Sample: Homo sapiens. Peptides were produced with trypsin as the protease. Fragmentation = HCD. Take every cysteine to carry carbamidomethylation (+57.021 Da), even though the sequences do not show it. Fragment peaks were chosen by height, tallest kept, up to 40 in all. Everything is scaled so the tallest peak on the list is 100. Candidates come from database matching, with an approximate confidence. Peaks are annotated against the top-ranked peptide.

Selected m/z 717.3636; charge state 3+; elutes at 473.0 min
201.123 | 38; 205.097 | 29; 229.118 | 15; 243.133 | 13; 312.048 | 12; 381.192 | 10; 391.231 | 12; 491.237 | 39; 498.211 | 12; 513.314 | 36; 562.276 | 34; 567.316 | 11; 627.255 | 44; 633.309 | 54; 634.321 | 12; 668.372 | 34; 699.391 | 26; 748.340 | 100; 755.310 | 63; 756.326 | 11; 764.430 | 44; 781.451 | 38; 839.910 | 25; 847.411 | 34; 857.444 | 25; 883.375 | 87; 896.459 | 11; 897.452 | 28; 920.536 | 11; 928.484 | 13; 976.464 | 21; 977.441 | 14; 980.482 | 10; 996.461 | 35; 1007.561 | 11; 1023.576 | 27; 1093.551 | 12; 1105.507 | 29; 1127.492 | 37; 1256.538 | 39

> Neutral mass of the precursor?
The neutral mass is 2149.069 Da, from (m/z − 1.00728) × 3.

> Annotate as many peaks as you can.
- 498.211: y3
- 627.255: y4
- 755.310: y5
- 883.375: y6
- 996.461: y7
- 1127.492: y8
- 1256.538: y9
- 668.372: b6
- 781.451: b7
- 1023.576: b9
- 764.430: b7-NH3

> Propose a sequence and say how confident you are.
1) QQLALNLLEMIQQECYR (prob. 99%)

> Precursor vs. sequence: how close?
The error is +1.4 ppm relative to the theoretical m/z of 717.3626.